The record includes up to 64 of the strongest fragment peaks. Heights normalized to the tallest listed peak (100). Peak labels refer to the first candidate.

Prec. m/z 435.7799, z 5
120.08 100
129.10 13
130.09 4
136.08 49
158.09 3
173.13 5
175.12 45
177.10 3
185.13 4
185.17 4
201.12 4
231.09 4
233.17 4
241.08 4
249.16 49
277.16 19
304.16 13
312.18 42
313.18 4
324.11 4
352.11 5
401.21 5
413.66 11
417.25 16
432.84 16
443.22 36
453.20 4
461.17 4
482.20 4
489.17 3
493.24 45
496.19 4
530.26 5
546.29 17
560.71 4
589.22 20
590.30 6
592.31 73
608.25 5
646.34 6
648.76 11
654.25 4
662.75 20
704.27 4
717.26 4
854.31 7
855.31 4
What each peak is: 175.12 y1 +R | 312.18 y2 +H | 443.22 y3 +M | 590.30 y4 +F | 352.11 b3 +C[Pyro-carbamidomethyl]AH | 489.17 b4 +H | 717.26 b6 +NN | 854.31 b7 +H | 496.19 b8^2+ +H | 560.71 b9^2+ +E | 589.22 b10^2+ +G | 662.75 b11^2+ +F | 158.09 y1-NH3 | 654.25 b11-NH3^2+ | 324.11 a3 | 461.17 a4 | 120.08 immonium F
Suggested sequence: C[Pyro-carbamidomethyl]AHHNNHHEGFM[Oxidation]NFMHR [70%]; alternatively anything else [30%]

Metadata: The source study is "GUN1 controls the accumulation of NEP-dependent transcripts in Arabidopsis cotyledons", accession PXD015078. The biological material was derived from Arabidopsis thaliana. Conditions of this sample: strain: Col-0; genotype: wild type; material: seedlings (cotyledons); treatment: lincomycin; time: 6 days after sowing; extract: soluble protein fraction. Protease used: trypsin. Which instrument? Q Exactive.